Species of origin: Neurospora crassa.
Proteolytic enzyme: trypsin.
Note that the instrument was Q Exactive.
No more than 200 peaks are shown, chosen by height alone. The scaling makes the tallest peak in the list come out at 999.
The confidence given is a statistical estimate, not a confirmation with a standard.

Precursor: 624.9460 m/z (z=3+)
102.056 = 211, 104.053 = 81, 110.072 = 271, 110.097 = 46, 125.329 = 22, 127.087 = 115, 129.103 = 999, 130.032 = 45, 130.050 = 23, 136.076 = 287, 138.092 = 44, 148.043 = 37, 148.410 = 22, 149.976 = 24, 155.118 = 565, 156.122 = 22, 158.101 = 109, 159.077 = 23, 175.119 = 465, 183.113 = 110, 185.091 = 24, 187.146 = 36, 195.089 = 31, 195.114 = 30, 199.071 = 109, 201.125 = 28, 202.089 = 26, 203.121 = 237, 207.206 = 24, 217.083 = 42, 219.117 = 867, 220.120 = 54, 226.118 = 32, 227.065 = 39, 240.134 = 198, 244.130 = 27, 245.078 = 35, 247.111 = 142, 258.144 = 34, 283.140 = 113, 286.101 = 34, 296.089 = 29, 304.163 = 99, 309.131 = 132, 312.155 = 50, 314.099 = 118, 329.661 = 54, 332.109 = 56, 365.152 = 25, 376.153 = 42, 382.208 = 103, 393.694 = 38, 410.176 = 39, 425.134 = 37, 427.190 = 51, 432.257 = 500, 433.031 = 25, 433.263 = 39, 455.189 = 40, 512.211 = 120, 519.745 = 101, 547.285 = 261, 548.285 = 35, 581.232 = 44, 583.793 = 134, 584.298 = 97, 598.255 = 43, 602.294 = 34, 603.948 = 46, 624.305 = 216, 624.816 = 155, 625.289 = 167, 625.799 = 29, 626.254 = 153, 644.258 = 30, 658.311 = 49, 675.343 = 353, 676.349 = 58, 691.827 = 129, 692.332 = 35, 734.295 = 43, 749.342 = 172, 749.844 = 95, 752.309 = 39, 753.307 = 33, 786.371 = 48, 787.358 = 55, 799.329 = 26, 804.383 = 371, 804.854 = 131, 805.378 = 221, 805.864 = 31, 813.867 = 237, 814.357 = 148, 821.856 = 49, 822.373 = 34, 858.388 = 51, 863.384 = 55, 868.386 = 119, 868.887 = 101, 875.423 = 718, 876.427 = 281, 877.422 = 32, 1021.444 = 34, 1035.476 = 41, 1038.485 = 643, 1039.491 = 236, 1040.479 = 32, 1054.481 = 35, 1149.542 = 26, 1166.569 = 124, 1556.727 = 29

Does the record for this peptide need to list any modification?
Yes (oxidation on M1).

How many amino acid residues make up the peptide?
Residues: 15.

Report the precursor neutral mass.
1871.816 Da, found by subtracting 1.00728 from the m/z and multiplying the difference by 3.

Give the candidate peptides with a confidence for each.
1. M(+15.99)VEDSEKYAEQDKER (prob. 99%)

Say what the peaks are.
imm. E = 102.056 | imm. M = 104.053 | imm. Y = 136.076 | y1 = 175.119 | b2-CH4SO = 183.113 | internal SE-H2O = 199.071 | internal SE = 217.083 | a2 = 219.117 | a2 M+1 = 220.120 | internal ED-H2O = 227.065 | internal EK-H2O = 240.134 | internal DK = 244.130 | internal ED = 245.078 | b2 = 247.111 | internal EK = 258.144 | y2 = 304.163 | b3-CH4SO = 312.155 | internal EDS-H2O = 314.099 | y5-NH3^2 = 329.661 | internal EDS = 332.109 | b3 = 376.153 | y6-H2O^2 = 393.694 | y3 = 432.257 | y3 M+1 = 433.263 | y8^2 = 519.745 | y4 = 547.285 | y4 M+1 = 548.285 | y9^2 = 583.793 | y9^2 M+1 = 584.298 | y5-NH3 = 658.311 | y5 = 675.343 | y5 M+1 = 676.349 | y11^2 = 691.827 | y11^2 M+1 = 692.332 | y12^2 = 749.342 | y12^2 M+1 = 749.844 | y6-H2O = 786.371 | y6-NH3 = 787.358 | y6 = 804.383 | y13-H2O^2 = 804.854 | y13^2 = 813.867 | y7-NH3 = 858.388 | y7 = 875.423 | y7 M+1 = 876.427 | y8 = 1038.485 | y8 M+1 = 1039.491 | y9-NH3 = 1149.542 | y9 = 1166.569

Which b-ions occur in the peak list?
b2 and b3.